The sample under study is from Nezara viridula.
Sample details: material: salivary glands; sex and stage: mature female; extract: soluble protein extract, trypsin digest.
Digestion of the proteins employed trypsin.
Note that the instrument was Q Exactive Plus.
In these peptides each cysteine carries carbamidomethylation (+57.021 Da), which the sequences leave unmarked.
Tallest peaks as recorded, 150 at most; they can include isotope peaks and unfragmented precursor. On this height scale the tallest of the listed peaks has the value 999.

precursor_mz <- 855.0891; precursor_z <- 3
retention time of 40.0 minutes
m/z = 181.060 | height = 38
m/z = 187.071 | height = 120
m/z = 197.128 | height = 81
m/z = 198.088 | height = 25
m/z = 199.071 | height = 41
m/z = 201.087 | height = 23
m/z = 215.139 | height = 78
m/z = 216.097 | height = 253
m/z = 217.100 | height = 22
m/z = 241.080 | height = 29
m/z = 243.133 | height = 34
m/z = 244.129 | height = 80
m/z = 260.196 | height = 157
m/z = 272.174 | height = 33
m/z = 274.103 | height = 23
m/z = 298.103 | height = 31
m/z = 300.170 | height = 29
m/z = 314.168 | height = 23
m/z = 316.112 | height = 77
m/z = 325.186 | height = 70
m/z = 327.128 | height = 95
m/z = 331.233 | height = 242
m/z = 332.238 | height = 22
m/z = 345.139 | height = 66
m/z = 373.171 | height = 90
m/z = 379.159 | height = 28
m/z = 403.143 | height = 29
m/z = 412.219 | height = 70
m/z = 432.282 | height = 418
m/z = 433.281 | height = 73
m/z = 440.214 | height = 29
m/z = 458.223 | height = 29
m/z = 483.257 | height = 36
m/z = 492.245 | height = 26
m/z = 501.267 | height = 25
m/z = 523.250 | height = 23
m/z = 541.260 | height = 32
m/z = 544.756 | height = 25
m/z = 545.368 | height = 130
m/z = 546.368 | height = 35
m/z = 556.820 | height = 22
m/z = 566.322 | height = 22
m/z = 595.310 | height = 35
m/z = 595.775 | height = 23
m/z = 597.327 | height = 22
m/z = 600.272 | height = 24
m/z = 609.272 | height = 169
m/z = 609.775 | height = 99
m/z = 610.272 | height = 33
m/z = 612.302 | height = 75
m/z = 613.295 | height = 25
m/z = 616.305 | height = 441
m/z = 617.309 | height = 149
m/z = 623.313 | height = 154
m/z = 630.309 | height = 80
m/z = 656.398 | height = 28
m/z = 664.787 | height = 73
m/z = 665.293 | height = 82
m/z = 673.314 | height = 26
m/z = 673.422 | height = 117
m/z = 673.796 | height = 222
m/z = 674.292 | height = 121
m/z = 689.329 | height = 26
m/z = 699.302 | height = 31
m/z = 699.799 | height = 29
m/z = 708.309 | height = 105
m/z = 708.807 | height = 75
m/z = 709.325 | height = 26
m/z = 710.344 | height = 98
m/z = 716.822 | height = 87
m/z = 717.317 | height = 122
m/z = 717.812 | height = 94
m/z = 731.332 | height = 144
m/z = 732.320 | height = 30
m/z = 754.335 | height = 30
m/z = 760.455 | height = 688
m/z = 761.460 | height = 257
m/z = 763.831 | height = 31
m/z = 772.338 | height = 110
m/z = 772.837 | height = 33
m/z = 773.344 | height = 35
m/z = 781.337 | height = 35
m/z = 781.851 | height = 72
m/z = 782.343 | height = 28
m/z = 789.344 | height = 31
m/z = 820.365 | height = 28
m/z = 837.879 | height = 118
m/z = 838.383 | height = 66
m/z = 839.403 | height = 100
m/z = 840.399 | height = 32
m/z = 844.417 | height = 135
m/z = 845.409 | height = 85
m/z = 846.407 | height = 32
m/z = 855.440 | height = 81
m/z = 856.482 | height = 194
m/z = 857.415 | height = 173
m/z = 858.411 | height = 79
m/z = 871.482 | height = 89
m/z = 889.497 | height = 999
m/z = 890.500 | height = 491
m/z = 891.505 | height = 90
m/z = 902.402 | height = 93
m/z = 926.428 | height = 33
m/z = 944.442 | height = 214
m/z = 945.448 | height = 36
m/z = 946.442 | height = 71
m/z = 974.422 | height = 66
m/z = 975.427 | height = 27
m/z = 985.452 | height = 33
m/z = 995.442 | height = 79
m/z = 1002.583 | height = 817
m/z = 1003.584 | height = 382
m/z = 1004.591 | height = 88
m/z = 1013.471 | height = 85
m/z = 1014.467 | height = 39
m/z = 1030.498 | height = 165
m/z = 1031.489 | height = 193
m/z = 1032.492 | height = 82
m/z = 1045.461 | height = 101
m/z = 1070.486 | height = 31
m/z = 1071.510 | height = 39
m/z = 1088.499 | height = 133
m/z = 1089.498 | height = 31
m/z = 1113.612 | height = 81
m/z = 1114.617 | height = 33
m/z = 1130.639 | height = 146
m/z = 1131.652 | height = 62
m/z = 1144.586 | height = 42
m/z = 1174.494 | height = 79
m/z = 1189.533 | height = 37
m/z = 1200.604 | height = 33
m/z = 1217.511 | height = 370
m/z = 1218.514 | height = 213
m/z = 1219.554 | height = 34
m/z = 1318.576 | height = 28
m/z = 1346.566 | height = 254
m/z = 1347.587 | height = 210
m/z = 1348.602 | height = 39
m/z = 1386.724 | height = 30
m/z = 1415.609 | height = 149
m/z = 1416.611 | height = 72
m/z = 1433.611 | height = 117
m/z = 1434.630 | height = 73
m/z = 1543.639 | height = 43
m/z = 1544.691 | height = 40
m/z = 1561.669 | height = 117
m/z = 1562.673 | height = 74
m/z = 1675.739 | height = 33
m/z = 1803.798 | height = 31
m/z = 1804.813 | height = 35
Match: TAAELHSFSSGEESQLESQITAIK (confidence 0.99)
Modified residues: none | Error: +0.2 ppm | Cleavages seen: 18 of 23 | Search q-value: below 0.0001 | Source protein: T-complex protein 1 subunit theta (NEZAVI_LOCUS10842, A0A9P0MSR5) | Protein positions: 261-284 | Organism: Nezara viridula | Order not fixed by the main ion series: T1-A3, L5-H6, S10-G11, I23-K24
Labelled peaks:
187.071	internal GE
197.128	internal IT-H2O
198.088	internal SQ-H2O
201.087	internal AE
215.139	internal IT
216.097	internal SQ
217.100	internal SQ 13C
243.133	internal EL
244.129	b3+
260.196	y2+
274.103	internal SGE
298.103	internal GEE-H2O
314.168	internal AEL
316.112	internal GEE
327.128	internal ESQ-H2O
331.233	y3+
332.238	y3+ 13C
345.139	internal ESQ
373.171	b4+
379.159	internal FSSG
403.143	internal SGEE
432.282	y4+
433.281	y4+ 13C
458.223	internal ESQL
544.756	b11++
545.368	y5+
546.368	y5+ 13C
556.820	y10-H2O++
600.272	b12-H2O++
609.272	b12++
609.775	b12++ 13C
610.272	b12++ 13C2
623.313	b6+
656.398	y6-NH3+
664.787	b13-H2O++
665.293	b13-H2O++ 13C
673.422	y6+
673.796	b13++
674.292	b13++ 13C
708.309	b14-H2O++
708.807	b14-H2O++ 13C
710.344	b7+
717.317	b14++
717.812	b14++ 13C
760.455	y7+
761.460	y7+ 13C
772.338	b15-H2O++
772.837	b15-H2O++ 13C
773.344	b15-H2O++ 13C2
781.337	b15++
837.879	b16++
838.383	b16++ 13C
839.403	b8-H2O+
840.399	b8-H2O+ 13C
845.409	y16-NH3++
857.415	b8+
871.482	y8-H2O+
889.497	y8+
890.500	y8+ 13C
891.505	y8+ 13C2
902.402	b17++
926.428	b9-H2O+
944.442	b9+
945.448	b9+ 13C
1002.583	y9+
1003.584	y9+ 13C
1004.591	y9+ 13C2
1013.471	b10-H2O+
1014.467	b10-H2O+ 13C
1030.498	y19-H2O++
1070.486	b11-H2O+
1088.499	b11+
1089.498	b11+ 13C
1113.612	y10-NH3+
1114.617	y10-NH3+ 13C
1130.639	y10+
1415.609	b14-H2O+
1416.611	b14-H2O+ 13C
1433.611	b14+
1561.669	b15+
1562.673	b15+ 13C
1803.798	b17+
1804.813	b17+ 13C